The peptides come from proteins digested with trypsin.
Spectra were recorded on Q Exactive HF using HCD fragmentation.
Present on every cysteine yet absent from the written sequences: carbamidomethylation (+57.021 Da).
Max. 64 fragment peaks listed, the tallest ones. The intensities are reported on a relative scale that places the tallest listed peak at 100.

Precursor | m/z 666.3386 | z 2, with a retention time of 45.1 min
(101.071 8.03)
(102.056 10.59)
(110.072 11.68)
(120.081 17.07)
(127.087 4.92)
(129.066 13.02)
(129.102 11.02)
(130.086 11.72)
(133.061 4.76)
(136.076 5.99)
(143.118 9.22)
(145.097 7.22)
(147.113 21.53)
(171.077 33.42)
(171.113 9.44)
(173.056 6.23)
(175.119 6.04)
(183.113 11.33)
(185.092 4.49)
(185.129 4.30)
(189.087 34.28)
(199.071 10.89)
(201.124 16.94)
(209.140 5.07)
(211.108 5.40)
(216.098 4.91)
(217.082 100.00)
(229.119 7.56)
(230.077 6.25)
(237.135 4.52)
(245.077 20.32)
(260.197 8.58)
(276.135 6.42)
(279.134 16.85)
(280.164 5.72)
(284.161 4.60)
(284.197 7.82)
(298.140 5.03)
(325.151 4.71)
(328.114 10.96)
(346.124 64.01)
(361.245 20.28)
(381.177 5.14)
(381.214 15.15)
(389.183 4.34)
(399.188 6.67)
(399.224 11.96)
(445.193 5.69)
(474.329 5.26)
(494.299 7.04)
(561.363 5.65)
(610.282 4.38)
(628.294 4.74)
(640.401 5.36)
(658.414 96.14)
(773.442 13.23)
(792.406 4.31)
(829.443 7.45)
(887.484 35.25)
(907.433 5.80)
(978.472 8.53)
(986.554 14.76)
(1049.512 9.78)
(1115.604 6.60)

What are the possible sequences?
- TDEVNDPSLTIK - secure, 99%

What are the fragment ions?
ion	m/z
b2	217.082
y6	658.414
b3	346.124
y8	887.484
a2	189.087
y1	147.113
int. DE	245.077
y3	361.245
int. SL	201.124
y9	986.554
y7	773.442
int. PSLT	399.224
y1-17	130.086
int. SL-18	183.113
y1-18	129.102
b3-18	328.114
b2-18	199.071
imm E	102.056
y2	260.197
int. EV	229.119
y10	1115.604
int. ND	230.077
b4	445.193
y5	561.363
int. EV-18	211.108
y6-18	640.401
y4	474.329
int. PS	185.092

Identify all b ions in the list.
b2, b3 and b4.

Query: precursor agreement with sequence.
The error is +0.8 ppm, given a calculated m/z of 666.3381.